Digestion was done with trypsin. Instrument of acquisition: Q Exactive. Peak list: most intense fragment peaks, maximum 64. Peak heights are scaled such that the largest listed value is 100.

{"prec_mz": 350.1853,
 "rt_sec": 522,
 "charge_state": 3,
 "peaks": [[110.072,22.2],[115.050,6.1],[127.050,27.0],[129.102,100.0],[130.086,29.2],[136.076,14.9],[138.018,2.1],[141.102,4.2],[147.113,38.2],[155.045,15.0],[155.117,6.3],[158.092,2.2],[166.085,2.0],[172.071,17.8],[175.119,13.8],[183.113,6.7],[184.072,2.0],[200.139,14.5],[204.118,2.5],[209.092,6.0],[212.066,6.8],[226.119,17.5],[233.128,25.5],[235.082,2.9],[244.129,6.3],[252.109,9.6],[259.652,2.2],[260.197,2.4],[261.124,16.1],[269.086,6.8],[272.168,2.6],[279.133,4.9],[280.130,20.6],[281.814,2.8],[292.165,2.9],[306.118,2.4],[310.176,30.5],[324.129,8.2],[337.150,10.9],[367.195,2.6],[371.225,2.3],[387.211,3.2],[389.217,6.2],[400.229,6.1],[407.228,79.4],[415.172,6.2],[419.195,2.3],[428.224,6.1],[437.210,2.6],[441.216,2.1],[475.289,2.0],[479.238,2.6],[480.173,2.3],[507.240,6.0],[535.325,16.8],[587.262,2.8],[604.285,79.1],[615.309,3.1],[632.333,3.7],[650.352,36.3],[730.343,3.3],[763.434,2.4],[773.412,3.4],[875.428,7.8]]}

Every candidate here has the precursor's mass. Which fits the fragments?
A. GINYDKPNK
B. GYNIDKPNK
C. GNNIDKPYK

GNNIDKPYK, choice C. Count of matched b and y ions: 1 for A, 1 for B and 8 for C.

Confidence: 0.99
Peaks accounted for: y1-18 at 129.102 | y1-17 at 130.086 | imm. Y at 136.076 | y1 at 147.113 | b2-17 at 155.045 | b2 at 172.071 | y3^2+ at 204.118 | y4-17^2+ at 259.652 | b3-17 at 269.086 | y2-18 at 292.165 | y2 at 310.176 | y3-18 at 389.217 | y3 at 407.228 | y4 at 535.325 | y5 at 650.352 | y6 at 763.434